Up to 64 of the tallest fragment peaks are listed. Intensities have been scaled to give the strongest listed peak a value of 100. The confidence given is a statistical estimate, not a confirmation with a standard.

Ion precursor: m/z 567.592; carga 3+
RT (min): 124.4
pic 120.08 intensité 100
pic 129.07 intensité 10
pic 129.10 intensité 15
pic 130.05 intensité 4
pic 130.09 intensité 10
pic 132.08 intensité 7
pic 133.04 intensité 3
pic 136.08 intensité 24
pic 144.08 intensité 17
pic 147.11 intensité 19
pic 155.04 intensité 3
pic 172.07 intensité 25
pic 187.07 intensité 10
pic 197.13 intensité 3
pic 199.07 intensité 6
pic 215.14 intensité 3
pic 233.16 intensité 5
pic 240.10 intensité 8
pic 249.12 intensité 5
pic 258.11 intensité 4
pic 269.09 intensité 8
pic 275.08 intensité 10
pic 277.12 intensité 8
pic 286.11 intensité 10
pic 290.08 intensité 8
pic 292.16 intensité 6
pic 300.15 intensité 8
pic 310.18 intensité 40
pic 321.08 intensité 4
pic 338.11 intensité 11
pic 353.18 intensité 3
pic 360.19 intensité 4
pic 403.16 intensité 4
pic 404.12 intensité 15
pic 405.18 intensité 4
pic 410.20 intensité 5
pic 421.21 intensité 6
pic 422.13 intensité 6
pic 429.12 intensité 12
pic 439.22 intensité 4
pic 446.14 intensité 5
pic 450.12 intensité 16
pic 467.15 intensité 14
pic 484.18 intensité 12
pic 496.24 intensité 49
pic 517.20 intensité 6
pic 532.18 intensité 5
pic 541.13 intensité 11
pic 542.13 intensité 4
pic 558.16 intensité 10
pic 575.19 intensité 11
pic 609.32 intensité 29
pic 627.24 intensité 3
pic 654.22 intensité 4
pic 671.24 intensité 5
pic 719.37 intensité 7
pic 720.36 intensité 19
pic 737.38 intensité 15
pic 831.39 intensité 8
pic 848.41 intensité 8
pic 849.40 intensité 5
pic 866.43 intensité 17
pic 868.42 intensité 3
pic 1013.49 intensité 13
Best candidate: (carb)-QNC(cam)ELFEQLGEYK [0.80]
Neutral mass: 1699.754 Da
Peak labels:
- Imm-F, 120.08
- y1-H2O, 129.10
- y1-NH3, 130.09
- Imm-C(cam), 133.04
- Imm-Y, 136.08
- a1, 144.08
- y1, 147.11
- b1, 172.07
- GE internal, 187.07
- EQ-H2O internal, 240.10
- FE-CO internal, 249.12
- EQ internal, 258.11
- b2-NH3, 269.09
- NC(cam) internal, 275.08
- FE internal, 277.12
- b2, 286.11
- C(cam)E internal, 290.08
- y2-H2O, 292.16
- LGE internal, 300.15
- y2, 310.18
- y6-H2O²⁺, 360.19
- C(cam)EL internal, 403.16
- NC(cam)E internal, 404.12
- FEQ internal, 405.18
- y3-H2O, 421.21
- b3-NH3, 429.12
- y3, 439.22
- b3, 446.14
- y4, 496.24
- NC(cam)EL internal, 517.20
- b4-NH3, 558.16
- b4, 575.19
- y5, 609.32
- b5-NH3, 671.24
- y6-H2O, 719.37
- y6-NH3, 720.36
- y6, 737.38
- y7-H2O, 848.41
- y7-NH3, 849.40
- y7, 866.43
- y8, 1013.49

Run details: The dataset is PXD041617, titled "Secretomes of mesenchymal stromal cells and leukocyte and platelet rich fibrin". Sample origin: Homo sapiens. The sample: material: L-PRF conditioned medium; extract: conditioned medium, 3 kDa ultrafiltration. Protease used: trypsin. Fragmentation by HCD; spectra measured on LTQ Orbitrap Elite.